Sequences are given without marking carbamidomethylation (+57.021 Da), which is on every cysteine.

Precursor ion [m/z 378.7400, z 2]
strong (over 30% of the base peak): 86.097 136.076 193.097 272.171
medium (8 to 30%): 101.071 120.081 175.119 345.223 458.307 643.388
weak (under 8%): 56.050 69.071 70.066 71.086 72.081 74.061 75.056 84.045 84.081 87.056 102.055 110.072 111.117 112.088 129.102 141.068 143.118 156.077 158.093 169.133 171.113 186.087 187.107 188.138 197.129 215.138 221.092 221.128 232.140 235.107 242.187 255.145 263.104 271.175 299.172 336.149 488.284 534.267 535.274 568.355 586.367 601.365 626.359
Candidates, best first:
#1 LGQLLGR 90%
#2 IGQLLGR 5%
The sequence fits with Ile and with Leu.
Chemical formula: C33H61N11O9
Monoisotopic mass: 755.4654 Da
Mass error: +0.1 ppm
Backbone bonds with an ion: 6 of 6
Precursor neutral mass: 755.465 Da
Peak identities, taking the likeliest candidate: y1+ (175.119), y2+ (232.140), y3+ (345.223), y4+ (458.307), y5+ (586.367), y6+ (643.388), b2+ (171.113), b3+ (299.172), y1-NH3+ (158.093), y6-NH3+ (626.359), a2+ (143.118), a3+ (271.175), immonium Q-NH3 (84.045), immonium L/I (86.097), immonium Q (101.071), immonium R-NH3 (112.088)

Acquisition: Sample species: Pseudomonas aeruginosa BWHPSA046. Conditions of this sample: strain: PAO1; material: total cell lysate; extract: streptavidin enrichment of desthiobiotin-clicked proteins. Enzyme: trypsin. Spectra were acquired on Q Exactive Plus. These are deconvoluted peaks, so an ion of higher charge, the precursor included, can appear at its 1+ m/z.